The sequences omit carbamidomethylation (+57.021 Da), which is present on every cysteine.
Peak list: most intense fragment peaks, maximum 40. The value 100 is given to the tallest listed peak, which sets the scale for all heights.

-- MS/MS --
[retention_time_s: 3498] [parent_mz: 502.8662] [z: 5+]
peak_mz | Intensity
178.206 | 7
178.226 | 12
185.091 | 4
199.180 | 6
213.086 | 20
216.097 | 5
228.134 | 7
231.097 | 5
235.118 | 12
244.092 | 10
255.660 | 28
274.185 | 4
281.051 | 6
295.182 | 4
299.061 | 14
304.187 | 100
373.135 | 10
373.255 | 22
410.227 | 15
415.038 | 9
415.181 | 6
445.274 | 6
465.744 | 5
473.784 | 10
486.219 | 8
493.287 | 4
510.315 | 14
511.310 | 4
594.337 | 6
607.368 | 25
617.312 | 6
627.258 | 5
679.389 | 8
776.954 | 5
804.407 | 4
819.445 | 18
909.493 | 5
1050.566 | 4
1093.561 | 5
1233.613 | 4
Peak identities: {"int PS": 185.09, "int PD": 213.09, "int NE-CO": 216.10, "b(2)": 228.13, "int TE": 231.10, "int PH": 235.12, "int NE": 244.09, "y(4)²⁺": 255.66, "y(2)": 274.19, "y(5)²⁺": 304.19, "int NEE": 373.14, "y(3)": 373.26, "y(7)²⁺": 410.23, "int PSTE": 415.18, "y(8)-H2O²⁺": 465.74, "b(4)": 486.22, "y(4)-NH3": 493.29, "y(4)": 510.32, "y(5)": 607.37, "y(11)²⁺": 617.31, "int PSTEPD": 627.26, "y(7)": 819.45, "y(11)": 1233.61}
Possible sequences: {"INEEISVK[GG]HLPSTEPDPHVVR": 0.90}
Modifications: a diglycine remnant of ubiquitin on K8; Calculated monoisotopic mass: 2509.2925 Da; Share of listed intensity explained: 75%; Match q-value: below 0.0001; Source protein: Heterogeneous nuclear ribonucleoprotein U-like protein 1 (HNRNPUL1, Q9BUJ2); Position in protein: 263-283; Organism: Homo sapiens; Stretches of unproven order: I1-N2, I5-L10, P11-E14, P15-D16, V20-R21

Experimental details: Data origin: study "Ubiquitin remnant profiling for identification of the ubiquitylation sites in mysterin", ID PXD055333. The sample comes from Homo sapiens. Conditions of this sample: strain: HEK293T; material: cells; genotype: mysterin RZ finger mutant (H4509A) overexpression; extract: K-ε-GG ubiquitin remnant peptide enrichment. Digestion protease: trypsin. MS instrument: Orbitrap Fusion Lumos | fragmentation: HCD.